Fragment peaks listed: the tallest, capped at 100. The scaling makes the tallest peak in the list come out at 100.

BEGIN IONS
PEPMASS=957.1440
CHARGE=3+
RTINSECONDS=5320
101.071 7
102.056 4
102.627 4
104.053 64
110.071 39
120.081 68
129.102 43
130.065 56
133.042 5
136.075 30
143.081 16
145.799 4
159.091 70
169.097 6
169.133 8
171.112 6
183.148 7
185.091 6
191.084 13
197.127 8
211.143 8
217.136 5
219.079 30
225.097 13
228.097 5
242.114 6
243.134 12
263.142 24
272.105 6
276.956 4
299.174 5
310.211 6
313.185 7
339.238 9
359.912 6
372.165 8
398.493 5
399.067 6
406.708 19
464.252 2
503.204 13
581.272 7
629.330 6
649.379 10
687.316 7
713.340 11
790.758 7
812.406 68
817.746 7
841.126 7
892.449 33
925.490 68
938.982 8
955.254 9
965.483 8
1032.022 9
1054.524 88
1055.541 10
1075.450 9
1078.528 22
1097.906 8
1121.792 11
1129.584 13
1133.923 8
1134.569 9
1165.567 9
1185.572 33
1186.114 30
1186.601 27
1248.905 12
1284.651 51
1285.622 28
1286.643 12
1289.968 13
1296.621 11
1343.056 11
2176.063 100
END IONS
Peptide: HSFMPIVLEMVPLKYFENWSASMI, 0.90
Molecular formula: C135H201N29O34S3
Explained intensity: 61%
Cleavages seen: 11 of 23
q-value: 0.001
What each peak is: y2 = 263.142, b2 = 225.097, b3 = 372.165, b4 = 503.204, b6 = 713.340, b7 = 812.406, b7²⁺ = 406.708, b8 = 925.490, b9 = 1054.524, b10 = 1185.572, b11 = 1284.651, b18 = 2176.063, int(VP-CO) = 169.133, int(PI-CO) = 183.148, int(SM-CO) = 191.084, int(VP) = 197.127, int(PI) = 211.143, int(SM) = 219.079, int(LE) = 243.134, int(PIV) = 310.211, int(PLK) = 339.238, imm E = 102.056, imm M = 104.053, imm H = 110.071, imm F = 120.081, imm Y = 136.075, imm W = 159.091

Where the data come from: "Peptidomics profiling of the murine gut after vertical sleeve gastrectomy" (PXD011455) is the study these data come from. The sample was prepared from Mus musculus. Sample conditions: extract: 80% acetonitrile supernatant, HLB solid phase extraction, reduced and alkylated peptides. The samples were not digested with a protease. The experiment used Q Exactive as its mass spectrometer.